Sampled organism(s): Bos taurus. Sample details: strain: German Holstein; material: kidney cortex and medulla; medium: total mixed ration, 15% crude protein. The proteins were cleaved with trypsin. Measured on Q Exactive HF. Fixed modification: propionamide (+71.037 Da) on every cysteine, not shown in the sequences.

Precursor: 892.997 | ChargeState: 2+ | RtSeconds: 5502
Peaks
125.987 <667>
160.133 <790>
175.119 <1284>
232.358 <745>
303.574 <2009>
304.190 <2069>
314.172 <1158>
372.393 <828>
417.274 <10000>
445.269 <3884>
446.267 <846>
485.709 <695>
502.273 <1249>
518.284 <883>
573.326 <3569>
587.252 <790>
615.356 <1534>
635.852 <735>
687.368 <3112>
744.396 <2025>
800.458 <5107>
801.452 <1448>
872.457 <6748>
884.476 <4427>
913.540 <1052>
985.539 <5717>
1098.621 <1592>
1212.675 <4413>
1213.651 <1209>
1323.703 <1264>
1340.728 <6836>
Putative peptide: not identified
Precursor neutral mass: 1783.979 Da